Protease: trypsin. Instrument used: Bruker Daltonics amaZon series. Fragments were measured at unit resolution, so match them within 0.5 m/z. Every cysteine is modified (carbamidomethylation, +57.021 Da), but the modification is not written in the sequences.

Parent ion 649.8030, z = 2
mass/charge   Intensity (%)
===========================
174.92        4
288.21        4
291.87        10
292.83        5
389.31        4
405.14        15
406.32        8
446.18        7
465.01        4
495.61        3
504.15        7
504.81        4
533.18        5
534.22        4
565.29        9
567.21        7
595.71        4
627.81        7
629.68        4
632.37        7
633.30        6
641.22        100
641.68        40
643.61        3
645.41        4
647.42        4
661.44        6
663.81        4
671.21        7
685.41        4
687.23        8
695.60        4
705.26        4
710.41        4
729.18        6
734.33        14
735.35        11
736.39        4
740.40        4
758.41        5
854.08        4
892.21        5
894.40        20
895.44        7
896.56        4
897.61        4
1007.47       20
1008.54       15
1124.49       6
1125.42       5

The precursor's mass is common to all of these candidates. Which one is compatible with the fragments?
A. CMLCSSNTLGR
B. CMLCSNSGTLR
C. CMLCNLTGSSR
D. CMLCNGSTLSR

CMLCSNSGTLR (B). b and y ions with a match: 11 for A, 14 for B, 10 for C and 10 for D.

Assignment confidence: 99%
Labelled peaks:
* 288.21 = y2 +LR
* 389.31 = y3 +T
* 446.18 = y4 +G
* 647.42 = y6 +NS
* 734.33 = y7 +S
* 894.40 = y8 +C
* 1007.47 = y9 +L
* 291.87 = b2 +CM
* 405.14 = b3 +L
* 565.29 = b4 +C
* 1124.49 = b10
* 892.21 = b8-H2O
* 641.22 = parent-H2O++
* 641.68 = parent-NH3++
* 895.44 = y8 13C
* 1008.54 = y9 13C
* 1125.42 = b10 13C